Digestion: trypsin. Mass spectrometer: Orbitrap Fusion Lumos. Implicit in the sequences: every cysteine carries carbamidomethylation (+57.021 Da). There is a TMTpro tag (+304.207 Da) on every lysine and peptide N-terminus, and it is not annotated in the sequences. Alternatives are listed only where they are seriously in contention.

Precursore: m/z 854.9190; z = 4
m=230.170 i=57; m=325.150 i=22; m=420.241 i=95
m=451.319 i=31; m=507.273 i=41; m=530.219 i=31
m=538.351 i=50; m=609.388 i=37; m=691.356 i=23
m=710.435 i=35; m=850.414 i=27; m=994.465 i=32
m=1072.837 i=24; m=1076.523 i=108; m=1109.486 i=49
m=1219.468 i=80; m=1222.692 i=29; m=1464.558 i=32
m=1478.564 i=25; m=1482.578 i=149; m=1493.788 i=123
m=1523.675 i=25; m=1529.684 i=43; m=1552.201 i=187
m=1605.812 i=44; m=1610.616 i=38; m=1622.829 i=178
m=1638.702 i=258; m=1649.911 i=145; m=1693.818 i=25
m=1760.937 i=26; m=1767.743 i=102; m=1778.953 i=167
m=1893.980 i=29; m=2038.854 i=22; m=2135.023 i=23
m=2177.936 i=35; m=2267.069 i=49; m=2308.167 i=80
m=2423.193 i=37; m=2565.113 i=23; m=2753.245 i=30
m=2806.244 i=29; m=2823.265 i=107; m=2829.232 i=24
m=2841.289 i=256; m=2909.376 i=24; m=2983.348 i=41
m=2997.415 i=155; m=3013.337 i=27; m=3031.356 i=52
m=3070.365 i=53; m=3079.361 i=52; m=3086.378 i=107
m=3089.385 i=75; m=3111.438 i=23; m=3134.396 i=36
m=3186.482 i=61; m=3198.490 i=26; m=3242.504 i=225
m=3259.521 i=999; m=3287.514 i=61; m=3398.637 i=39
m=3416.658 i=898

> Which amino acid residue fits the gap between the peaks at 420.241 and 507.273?
With a residue mass of 87.032, serine (S) matches the gap of 87.032.

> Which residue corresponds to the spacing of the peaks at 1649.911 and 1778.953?
A difference of 129.042 is observed; it matches glutamate (E), residue mass 129.043.

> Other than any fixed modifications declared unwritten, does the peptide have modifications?
Negative.

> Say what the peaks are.
420.241: b1, 451.319: y1, 507.273: b2, 530.219: internal-EDRE, 538.351: y2, 609.388: y3, 691.356: b4, 710.435: y4, 850.414: prec-H2O^4+, 994.465: b7, 1109.486: b8, 1222.692: y9, 1523.675: b11, 1638.702: b12, 1649.911: y13, 1760.937: y14-H2O, 1767.743: b13, 1778.953: y14, 1893.980: y15, 2038.854: b16, 2135.023: y17-NH3, 2177.936: b17-NH3, 2308.167: y18, 2423.193: y19, 2997.415: y25, 3416.658: prec

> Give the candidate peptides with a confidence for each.
DSPSSSEDREEDEPSSRPVTSQTASK
How sure: near certain, 99%

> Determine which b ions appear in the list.
b1, b2, b4, b7, b8, b11, b12, b13 and b16.